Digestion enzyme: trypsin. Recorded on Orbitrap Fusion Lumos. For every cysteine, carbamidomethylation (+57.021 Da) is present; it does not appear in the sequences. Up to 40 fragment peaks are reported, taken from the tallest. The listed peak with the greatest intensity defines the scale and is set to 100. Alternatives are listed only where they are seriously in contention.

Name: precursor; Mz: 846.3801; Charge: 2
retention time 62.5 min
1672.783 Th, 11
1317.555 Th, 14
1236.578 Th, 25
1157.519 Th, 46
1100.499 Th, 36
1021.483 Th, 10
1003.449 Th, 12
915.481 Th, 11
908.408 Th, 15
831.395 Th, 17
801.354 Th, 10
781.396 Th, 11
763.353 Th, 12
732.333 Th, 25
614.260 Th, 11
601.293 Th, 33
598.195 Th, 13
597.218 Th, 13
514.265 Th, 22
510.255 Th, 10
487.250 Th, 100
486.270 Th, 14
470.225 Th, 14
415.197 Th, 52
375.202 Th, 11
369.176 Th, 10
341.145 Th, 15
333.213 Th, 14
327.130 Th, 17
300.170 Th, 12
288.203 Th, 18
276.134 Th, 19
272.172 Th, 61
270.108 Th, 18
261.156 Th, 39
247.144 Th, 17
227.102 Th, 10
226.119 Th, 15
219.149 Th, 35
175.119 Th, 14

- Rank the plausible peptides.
  - VFQCGPGDVMNPENK (firm, 99%)

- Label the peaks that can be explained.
  261.156  y2+
487.250  y4+
601.293  y5+
732.333  y6+
831.395  y7+
1003.449  y9+
1100.499  y10+
1157.519  y11+
1317.555  y12+
247.144  b2+
375.202  b3+
470.225  y4-NH3+
219.149  a2+
227.102  internal-PE
270.108  internal-PGD
276.134  internal-FQ
327.130  internal-GPGD
341.145  internal-NPE
369.176  internal-PGDV
614.260  internal-PGDVMN

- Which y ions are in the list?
  y2, y4, y5, y6, y7, y9, y10, y11 and y12.

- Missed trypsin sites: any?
  Zero missed sites.